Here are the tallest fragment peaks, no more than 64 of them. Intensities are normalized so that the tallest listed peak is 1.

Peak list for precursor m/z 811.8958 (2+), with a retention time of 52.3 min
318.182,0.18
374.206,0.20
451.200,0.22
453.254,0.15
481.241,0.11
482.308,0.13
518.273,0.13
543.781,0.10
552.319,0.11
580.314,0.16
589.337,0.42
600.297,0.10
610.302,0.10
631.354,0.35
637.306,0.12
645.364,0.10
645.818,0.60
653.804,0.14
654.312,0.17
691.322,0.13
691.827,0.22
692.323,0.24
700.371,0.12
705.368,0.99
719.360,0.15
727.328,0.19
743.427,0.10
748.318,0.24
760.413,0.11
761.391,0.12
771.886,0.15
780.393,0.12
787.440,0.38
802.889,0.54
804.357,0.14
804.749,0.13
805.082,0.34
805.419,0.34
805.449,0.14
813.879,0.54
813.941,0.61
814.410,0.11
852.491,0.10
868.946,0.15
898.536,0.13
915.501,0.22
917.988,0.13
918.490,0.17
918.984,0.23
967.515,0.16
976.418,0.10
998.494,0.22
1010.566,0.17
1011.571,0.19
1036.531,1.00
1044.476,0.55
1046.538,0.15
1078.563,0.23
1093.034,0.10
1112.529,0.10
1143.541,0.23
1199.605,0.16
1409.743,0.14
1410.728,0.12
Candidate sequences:
- QGFPM(+15.99)MQGVLTNQR (0.95)
Modified residues: oxidation on M5
Error: +4.0 ppm
Order not shown by the fragments: Q1-G2, P4-M5, G8-V9, T11-R14
Interpreted peaks: 518.27: y4, 631.35: y5, 787.44: y7, 915.50: y8, 1046.54: y9, 645.82: y11²⁺, 719.36: y12²⁺, 637.31: y11-NH3²⁺, 802.89: precursor-H2O²⁺

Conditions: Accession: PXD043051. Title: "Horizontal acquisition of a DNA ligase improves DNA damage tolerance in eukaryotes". Organism(s): Adineta vaga. Sample conditions: material: whole animal soluble protein extract. The protein sample was treated with trypsin for digestion. Note that the instrument was timsTOF Pro.